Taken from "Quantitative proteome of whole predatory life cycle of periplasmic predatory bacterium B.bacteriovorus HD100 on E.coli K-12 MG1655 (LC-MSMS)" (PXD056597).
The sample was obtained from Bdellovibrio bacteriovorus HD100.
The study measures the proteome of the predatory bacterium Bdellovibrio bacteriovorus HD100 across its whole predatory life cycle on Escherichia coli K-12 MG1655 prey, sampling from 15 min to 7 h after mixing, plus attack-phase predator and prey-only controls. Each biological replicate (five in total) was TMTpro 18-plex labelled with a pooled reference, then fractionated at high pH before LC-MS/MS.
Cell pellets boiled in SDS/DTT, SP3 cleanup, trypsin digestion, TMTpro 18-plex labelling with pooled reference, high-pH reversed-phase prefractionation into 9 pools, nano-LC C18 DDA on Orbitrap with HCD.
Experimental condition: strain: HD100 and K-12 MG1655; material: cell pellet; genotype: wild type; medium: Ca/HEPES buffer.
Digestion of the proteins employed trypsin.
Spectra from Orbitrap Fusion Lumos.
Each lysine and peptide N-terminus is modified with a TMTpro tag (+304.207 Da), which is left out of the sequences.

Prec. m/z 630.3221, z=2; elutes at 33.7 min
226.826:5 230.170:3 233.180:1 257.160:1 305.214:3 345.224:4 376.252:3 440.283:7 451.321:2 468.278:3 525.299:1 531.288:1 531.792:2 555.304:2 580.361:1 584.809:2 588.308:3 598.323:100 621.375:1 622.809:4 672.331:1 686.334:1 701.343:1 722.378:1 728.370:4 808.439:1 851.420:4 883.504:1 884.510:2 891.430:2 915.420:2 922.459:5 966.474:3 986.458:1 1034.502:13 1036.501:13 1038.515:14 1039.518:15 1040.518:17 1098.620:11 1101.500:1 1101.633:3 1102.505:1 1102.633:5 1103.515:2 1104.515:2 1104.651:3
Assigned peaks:
345.224  y3 +AVR
531.288  y5 +GE
588.308  y6 +G
468.278  b1 +Y
525.299  b2 +G
672.331  b3 +M(+15.99)
915.420  b6 +GGE
986.458  b7 +A
257.160  y2-NH3
728.370  y8-CH4SO
722.378  b5-CH4SO
851.420  b6-CH4SO
922.459  b7-CH4SO
440.283  a1
598.323  precursor-CH4SO++
305.214  whole tag
Shortlist:
  YGM(+15.99)GGEAVR - 90%
Calculated monoisotopic mass: 1258.6301 Da
Precursor mass error: -0.3 ppm
Share of listed intensity explained: 51%
Bonds covered: 6 of 8
From protein: DNA-directed RNA polymerase subunit beta' (rpoC, Q6MJ10)
Protein's organism: Bdellovibrio bacteriovorus
Measured neutral mass: 1258.630 Da
Residues whose order the peaks leave open: G5-E6, V8-R9